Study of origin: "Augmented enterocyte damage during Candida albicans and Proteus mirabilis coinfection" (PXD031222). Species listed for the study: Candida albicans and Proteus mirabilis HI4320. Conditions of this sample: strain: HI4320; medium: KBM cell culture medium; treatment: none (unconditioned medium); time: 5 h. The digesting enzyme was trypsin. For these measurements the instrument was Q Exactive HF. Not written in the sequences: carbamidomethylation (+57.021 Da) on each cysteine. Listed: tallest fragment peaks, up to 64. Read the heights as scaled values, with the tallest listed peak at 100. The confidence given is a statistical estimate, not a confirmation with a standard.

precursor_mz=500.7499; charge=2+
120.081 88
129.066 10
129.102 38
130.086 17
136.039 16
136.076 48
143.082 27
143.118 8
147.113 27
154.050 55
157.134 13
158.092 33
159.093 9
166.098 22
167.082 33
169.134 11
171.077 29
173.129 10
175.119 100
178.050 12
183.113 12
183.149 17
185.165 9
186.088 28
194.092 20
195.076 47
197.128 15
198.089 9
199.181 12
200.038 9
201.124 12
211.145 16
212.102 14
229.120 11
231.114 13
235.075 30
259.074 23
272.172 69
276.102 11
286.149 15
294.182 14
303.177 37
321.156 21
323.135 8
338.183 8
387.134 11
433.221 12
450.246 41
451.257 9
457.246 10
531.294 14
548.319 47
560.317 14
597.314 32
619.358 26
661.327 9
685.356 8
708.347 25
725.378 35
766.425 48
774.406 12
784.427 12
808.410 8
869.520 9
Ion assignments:
175.119  y1 +R
338.183  y2 +Y
548.319  y4 +PL
619.358  y5 +A
766.425  y6 +F
235.075  b2 +SM[+15.9949]
158.092  y1-NH3
321.156  y2-NH3
531.294  y4-NH3
171.077  b2-CH4SO
120.081  F immonium
136.076  Y immonium
Proposed peptide: SM[+15.9949]FAPLYR (firm)
Formula: C46H69N11O12S; Precursor error: +0.5 ppm; Share of listed intensity explained: 33%; Bond coverage: 5 of 7; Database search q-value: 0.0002; Neutral mass: 999.485 Da; Stretches of unproven order: S1-M2, P5-L6
Likely interfering peptide: QM[+15.9949]QFFGAR [z=2] - b2 276.102, y3 303.177, y4 450.246, y5 597.314, y6 725.378